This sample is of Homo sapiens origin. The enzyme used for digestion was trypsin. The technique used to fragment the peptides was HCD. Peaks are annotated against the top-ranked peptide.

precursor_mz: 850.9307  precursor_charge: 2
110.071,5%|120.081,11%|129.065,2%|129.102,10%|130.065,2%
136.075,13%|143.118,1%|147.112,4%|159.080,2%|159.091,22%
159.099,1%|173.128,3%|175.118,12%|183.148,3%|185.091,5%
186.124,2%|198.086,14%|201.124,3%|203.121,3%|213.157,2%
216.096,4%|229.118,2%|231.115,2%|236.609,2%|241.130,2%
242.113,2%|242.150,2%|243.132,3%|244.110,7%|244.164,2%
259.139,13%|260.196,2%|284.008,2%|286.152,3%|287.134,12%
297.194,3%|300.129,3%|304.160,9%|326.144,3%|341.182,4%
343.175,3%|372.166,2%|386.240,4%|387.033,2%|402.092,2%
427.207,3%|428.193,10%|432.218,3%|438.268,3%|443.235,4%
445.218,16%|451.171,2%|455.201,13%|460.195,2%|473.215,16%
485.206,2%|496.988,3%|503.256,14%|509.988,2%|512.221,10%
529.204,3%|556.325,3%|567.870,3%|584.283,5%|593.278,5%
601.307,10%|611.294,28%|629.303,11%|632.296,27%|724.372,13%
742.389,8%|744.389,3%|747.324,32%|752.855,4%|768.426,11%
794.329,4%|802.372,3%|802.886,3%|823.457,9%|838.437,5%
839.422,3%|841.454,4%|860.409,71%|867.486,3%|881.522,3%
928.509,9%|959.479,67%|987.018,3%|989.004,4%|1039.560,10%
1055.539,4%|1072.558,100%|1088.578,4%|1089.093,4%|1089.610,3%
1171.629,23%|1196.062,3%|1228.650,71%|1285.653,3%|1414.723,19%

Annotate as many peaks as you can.
- y1 +R, 175.12
- y2 +E, 304.16
- y3 +Q, 432.22
- y4 +A, 503.26
- y5 +E, 632.30
- y6 +D, 747.32
- y7 +L, 860.41
- y8 +V, 959.48
- y9 +L, 1072.56
- y10 +V, 1171.63
- y11 +G, 1228.65
- y12 +W, 1414.72
- b3 +GTG, 216.10
- b4 +A, 287.13
- b5 +W, 473.22
- b7 +GV, 629.30
- b8 +L, 742.39
- b9 +V, 841.45
- y2-H2O, 286.15
- y9-NH3, 1055.54
- b3-H2O, 198.09
- b5-H2O, 455.20
- b6-H2O, 512.22
- b7-H2O, 611.29
- b8-H2O, 724.37
- a4, 259.14
- a5, 445.22
- a7, 601.31
- internal GA, 129.07
- internal LD-CO, 201.12
- internal VL, 213.16
- internal LD, 229.12
- internal WGV, 343.18
- internal GAWG, 372.17
- immonium W, 159.09

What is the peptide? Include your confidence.
1. GTGAWGVLVLDEAQER | confident, 99%

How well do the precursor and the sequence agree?
Calculated m/z 850.9338 implies an error of -3.6 ppm.

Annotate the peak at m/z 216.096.
The peak at m/z 216.096 belongs to b3, i.e. the first 3 residues (GTG), charge 1+.

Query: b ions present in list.
b3, b4, b5, b7, b8 and b9.

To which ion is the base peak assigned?
Ion: y9. m/z: 1072.558. Corresponds to the last 9 residues (LVLDEAQER), charge 1+.